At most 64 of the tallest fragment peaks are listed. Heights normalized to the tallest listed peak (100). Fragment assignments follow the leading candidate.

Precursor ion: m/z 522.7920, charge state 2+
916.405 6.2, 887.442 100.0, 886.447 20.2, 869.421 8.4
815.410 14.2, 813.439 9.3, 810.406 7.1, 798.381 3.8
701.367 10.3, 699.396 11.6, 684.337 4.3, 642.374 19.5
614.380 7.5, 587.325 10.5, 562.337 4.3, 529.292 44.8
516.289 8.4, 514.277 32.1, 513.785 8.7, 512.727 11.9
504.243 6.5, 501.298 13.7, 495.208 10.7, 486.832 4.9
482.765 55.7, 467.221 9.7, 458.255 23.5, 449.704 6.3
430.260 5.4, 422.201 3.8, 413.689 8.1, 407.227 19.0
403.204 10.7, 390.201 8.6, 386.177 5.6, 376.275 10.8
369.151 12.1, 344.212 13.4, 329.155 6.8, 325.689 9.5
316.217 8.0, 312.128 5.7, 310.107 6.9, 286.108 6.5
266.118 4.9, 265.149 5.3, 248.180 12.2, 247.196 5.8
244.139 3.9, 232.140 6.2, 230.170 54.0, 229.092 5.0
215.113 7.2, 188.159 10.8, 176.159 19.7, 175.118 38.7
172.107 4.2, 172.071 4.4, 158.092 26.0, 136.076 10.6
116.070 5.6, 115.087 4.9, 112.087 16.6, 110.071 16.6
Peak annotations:
* 175.118 = y1
* 232.140 = y2
* 403.204 = y4
* 516.289 = y5
* 587.325 = y6
* 701.367 = y7
* 344.212 = b1
* 458.255 = b2
* 529.292 = b3
* 642.374 = b4
* 699.396 = b5
* 813.439 = b6
* 158.092 = y1-NH3
* 215.113 = y2-NH3
* 329.155 = y3-NH3
* 386.177 = y4-NH3
* 684.337 = y7-NH3
* 316.217 = a1
* 430.260 = a2
* 501.298 = a3
* 614.380 = a4
* 513.785 = precursor-H2O^2
* 514.277 = precursor-NH3^2
* 229.092 = int(GNG)
* 112.087 = imm R-NH3
* 230.170 = whole tag
Matches:
1. (tmt)-NNAIGNGR (prob. 0.99)
Calculated monoisotopic mass: 1043.5675 Da; Precursor error: +1.9 ppm; Intensity explained: 46%; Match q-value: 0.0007; Precursor neutral mass: 1043.569 Da; Order taken from the database: none

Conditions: Sample organism: Nematostella vectensis. Conditions of this sample: material: decellularized mesoglea (extracellular matrix). Proteins were proteolysed with trypsin. Mass spectrometer used: Q Exactive.